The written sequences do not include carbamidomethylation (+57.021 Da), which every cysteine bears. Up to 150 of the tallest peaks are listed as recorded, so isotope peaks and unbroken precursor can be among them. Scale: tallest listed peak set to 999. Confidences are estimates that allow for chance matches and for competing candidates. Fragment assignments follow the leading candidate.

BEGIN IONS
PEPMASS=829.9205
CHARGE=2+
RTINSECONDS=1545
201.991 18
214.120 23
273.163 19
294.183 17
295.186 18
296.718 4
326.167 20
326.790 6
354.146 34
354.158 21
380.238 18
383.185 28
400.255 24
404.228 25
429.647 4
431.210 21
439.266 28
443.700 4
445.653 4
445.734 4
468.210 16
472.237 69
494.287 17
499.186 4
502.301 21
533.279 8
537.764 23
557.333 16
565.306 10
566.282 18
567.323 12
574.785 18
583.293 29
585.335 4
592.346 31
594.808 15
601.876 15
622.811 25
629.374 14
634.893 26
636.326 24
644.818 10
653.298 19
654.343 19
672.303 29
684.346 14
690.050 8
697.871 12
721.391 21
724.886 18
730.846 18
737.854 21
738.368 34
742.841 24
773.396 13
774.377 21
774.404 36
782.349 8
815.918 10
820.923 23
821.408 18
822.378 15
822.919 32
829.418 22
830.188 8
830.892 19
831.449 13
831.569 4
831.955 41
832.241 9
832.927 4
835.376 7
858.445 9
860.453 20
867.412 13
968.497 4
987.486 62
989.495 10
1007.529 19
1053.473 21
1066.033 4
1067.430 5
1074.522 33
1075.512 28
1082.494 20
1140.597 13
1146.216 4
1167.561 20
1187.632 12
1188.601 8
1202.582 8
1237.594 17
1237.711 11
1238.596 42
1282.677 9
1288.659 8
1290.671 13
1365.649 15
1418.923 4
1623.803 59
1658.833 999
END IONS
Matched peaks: 294.18 y2+ | 592.35 y5+ | 721.39 y6+ | 858.45 y7+ | 987.49 y8+ | 1074.52 y9+ | 537.76 y9++ | 1288.66 y11+ | 644.82 y11++ | 737.85 y13++ | 773.40 y14++ | 472.24 b5+ | 585.34 b6+ | 1237.59 b12+ | 1365.65 b13+ | 404.23 y3-H2O+ | 636.33 y11-NH3++ | 567.32 b6-H2O+ | 654.34 b7-H2O+ | 574.79 b11-H2O++ | 557.33 a6+ | 820.92 prec-H2O++ | 821.41 prec-NH3++ | 1658.83 prec+
Proposed peptide: LAGETLSEHEVAQFK [very strong]
Modifications: none; Elemental formula: C73H115N19O25; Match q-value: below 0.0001; Taxon: Escherichia coli; Order not fixed by the main ion series: G3-E4, V11-A12, F14-K15

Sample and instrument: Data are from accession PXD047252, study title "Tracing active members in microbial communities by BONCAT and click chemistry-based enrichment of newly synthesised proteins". Organisms in this study: Saccharomyces cerevisiae and Escherichia coli str. K-12 substr. W3110. The sample: extract: newly synthesised protein eluate (amino acid-blocked streptavidin beads). The peptides result from digestion with trypsin. Instrument | Bruker Daltonics timsTOF series.